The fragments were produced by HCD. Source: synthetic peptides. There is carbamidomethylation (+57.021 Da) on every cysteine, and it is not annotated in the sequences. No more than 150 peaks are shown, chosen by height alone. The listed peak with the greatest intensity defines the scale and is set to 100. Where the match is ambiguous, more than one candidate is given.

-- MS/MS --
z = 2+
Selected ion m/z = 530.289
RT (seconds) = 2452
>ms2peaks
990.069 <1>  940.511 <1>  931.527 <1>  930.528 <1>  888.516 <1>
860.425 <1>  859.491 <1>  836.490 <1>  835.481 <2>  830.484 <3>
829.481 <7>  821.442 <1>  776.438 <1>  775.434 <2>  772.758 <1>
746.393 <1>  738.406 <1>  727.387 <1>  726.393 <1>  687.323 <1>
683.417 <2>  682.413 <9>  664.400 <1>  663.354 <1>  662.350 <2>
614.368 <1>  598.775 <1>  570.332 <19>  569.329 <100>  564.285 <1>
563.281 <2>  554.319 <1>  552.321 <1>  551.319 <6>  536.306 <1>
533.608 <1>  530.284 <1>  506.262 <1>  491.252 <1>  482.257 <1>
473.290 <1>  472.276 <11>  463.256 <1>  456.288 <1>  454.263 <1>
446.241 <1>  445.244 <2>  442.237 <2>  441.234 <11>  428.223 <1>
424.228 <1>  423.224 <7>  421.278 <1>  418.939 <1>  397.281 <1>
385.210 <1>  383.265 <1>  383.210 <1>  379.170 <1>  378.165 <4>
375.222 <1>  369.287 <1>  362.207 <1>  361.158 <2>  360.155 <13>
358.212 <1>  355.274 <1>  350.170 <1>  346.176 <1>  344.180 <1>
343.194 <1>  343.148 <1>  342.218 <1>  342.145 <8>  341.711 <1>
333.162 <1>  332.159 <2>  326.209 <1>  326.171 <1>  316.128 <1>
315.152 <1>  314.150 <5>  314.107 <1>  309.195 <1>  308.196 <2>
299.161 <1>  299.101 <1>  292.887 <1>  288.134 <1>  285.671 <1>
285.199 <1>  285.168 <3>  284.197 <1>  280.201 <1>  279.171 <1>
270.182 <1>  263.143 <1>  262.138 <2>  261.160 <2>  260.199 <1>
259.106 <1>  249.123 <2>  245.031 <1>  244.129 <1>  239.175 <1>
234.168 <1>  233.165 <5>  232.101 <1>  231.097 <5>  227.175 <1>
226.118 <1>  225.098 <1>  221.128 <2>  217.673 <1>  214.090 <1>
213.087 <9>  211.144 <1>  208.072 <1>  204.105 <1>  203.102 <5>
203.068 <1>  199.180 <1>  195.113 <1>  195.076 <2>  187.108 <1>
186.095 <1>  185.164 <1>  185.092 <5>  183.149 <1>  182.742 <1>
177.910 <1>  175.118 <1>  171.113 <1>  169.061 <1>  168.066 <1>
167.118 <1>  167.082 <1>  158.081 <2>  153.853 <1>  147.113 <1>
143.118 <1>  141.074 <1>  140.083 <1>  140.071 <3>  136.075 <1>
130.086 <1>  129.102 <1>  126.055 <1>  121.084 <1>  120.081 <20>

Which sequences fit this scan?
ETFLPPLDK
Probability correct: 0.99

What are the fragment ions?
120.081 = immonium F, 121.084 = immonium F 13C, 129.102 = y1-H2O, 130.086 = y1-NH3, 147.113 = y1, 167.118 = int(PP-CO), 183.149 = int(LP-CO), 195.113 = int(PP), 203.102 = a2, 204.105 = a2 13C, 211.144 = int(LP), 213.087 = b2-H2O, 214.090 = b2-H2O 13C, 221.128 = int(TF-CO), 231.097 = b2, 232.101 = b2 13C, 233.165 = int(FL-CO), 234.168 = int(FL-CO) 13C, 244.129 = y2-H2O, 249.123 = int(TF), 261.160 = int(FL), 262.138 = y2, 263.143 = y2 13C, 285.168 = y5++, 285.671 = y5++ 13C, 308.196 = int(LPP), 326.171 = int(PLD), 341.711 = y6++, 350.170 = a3, 358.212 = int(FLP), 360.155 = b3-H2O, 361.158 = b3-H2O 13C, 362.207 = int(TFL), 375.222 = y3, 378.165 = b3, 379.170 = b3 13C, 421.278 = int(LPPL), 423.224 = int(PPLD), 424.228 = int(PPLD) 13C, 454.263 = y4-H2O, 463.256 = a4, 472.276 = y4, 491.252 = b4, 551.319 = y5-H2O, 552.321 = y5-H2O 13C, 569.329 = y5, 570.332 = y5 13C, 664.400 = y6-H2O, 682.413 = y6, 683.417 = y6 13C, 829.481 = y7, 830.484 = y7 13C, 930.528 = y8, 931.527 = y8 13C

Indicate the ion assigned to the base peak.
Identity of m/z 569.329: y5 - the last 5 residues (PPLDK), charge 1+.

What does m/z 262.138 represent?
The annotation at m/z 262.138 is y2, which stands for the last 2 residues (DK), charge 1+.

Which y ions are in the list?
y1, y2, y3, y4, y5, y6, y7 and y8.

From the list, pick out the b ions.
b2, b3 and b4.